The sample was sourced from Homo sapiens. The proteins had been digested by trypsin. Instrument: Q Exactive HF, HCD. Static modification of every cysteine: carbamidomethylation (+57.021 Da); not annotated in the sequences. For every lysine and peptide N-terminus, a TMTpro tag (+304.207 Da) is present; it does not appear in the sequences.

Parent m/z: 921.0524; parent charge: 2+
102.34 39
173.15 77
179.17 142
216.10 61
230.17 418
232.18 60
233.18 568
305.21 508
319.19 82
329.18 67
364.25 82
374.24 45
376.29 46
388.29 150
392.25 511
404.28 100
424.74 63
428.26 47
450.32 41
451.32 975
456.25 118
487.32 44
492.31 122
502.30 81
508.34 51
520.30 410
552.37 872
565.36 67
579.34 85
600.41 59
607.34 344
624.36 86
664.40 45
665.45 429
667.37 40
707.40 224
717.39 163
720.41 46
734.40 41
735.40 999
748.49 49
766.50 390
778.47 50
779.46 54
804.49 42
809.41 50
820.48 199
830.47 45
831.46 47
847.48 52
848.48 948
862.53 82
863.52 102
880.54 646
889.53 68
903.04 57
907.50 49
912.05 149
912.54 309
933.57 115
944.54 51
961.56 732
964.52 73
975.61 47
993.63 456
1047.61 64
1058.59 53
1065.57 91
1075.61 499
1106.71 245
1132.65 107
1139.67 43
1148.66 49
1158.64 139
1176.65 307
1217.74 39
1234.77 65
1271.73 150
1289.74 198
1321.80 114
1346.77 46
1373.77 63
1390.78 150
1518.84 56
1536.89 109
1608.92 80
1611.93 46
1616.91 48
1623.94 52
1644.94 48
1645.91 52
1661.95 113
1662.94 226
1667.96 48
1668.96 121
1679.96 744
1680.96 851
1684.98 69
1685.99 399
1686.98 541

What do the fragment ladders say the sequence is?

Precursor m/z 921.0524, charge 2+, neutral mass 1840.090 Da.

y-ion ladder, read starting at the C-terminus, from H2O plus a proton (19.018):
y1 451.32: +432.30 = K(+304.21)
y2 552.37: +101.05 = T
y3 665.45: +113.08 = L/I
y4 766.50: +101.05 = T
y5 880.54: +114.04 = N
y6 993.63: +113.09 = L/I
y7 1106.71: +113.08 = L/I
y8 1234.77: +128.06 = Q
y9 1321.80: +87.03 = S
Whole peptide (MH+) minus the last y ion: 519.30 = possibly N + T, or Q + S, after taking off the terminal +304.21 (order not shown)

b series, reading in from the N-terminus, initial value a proton (1.007):
b1 392.25: +391.24 = S with the terminal +304.21
b2 520.30: +128.05 = Q
b3 607.34: +87.04 = S
b4 735.40: +128.06 = Q
b5 848.48: +113.08 = L/I
b6 961.56: +113.08 = L/I
b7 1075.61: +114.05 = N
b8 1176.65: +101.04 = T
b9 1289.74: +113.09 = L/I
b10 1390.78: +101.04 = T
From the end of the b ladder to the whole peptide (MH+, less water): 432.31 = K(+304.21)

We match the spectrum to SQSQLLNTLTK, calculated mass 1840.092 Da. The ladders do not distinguish L from I.

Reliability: 0.99
Labelled peaks: int. QS 216.10 | cleaved tag 305.21 | int. SQL 329.18 | a(1) 364.25 | b(1) 392.25 | y(1) 451.32 | a(2) 492.31 | b(2)-H2O 502.30 | b(2) 520.30 | y(2) 552.37 | a(3) 579.34 | b(3) 607.34 | y(3) 665.45 | a(4) 707.40 | b(4)-H2O 717.39 | b(4) 735.40 | y(4)-H2O 748.49 | y(4) 766.50 | a(5) 820.48 | b(5)-H2O 830.47 | b(5)-NH3 831.46 | b(5) 848.48 | y(5)-H2O 862.53 | y(5)-NH3 863.52 | y(5) 880.54 | precursor-H2O++ 912.05 | precursor-NH3++ 912.54 | a(6) 933.57 | b(6)-NH3 944.54 | b(6) 961.56 | y(6)-H2O 975.61 | y(6) 993.63 | a(7) 1047.61 | b(7)-NH3 1058.59 | b(7) 1075.61 | y(7) 1106.71 | a(8) 1148.66 | b(8)-H2O 1158.64 | b(8) 1176.65 | y(8)-NH3 1217.74 | y(8) 1234.77 | b(9)-H2O 1271.73 | b(9) 1289.74 | y(9) 1321.80 | b(10)-NH3 1373.77 | b(10) 1390.78